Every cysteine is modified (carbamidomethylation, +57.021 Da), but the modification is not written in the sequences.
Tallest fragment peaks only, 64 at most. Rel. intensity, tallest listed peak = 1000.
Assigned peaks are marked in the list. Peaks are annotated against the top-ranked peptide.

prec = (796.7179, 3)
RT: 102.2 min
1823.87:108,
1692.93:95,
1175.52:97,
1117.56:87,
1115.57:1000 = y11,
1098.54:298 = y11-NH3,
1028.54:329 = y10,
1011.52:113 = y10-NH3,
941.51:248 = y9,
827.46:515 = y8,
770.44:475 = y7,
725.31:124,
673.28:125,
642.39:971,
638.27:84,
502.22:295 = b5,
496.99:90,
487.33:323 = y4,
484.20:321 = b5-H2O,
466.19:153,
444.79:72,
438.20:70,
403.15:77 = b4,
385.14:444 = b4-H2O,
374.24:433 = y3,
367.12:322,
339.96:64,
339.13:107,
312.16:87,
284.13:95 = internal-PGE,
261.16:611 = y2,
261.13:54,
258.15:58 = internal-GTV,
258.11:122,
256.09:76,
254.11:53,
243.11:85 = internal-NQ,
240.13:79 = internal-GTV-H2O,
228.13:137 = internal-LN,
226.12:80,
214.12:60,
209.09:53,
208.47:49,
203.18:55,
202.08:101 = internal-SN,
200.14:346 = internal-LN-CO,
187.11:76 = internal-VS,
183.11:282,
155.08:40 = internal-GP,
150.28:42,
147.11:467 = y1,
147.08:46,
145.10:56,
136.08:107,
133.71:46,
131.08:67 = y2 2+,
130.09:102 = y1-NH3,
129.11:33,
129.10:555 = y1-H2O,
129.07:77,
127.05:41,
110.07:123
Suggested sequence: EDGTVSTANQNGVSSNGPGEILNK [90%]
Modified residues: none
Elemental formula: C96H158N30O41
Monoisotopic mass: 2387.1201 Da
Mass error: +4.9 ppm
Matched intensity: 65%
Bond coverage: 11 of 23
Protein match: Mesoderm induction early response protein 1 (MIER1, Q8N108)
Protein positions: 393-416
Neutral mass: 2387.132 Da

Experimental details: The sample was sourced from Homo sapiens. Recorded for this sample: strain: HEK293T; material: cells; method: Q Exactive, data-dependent MS/MS. Peptides were produced with trypsin as the protease. Which fragmentation method? HCD.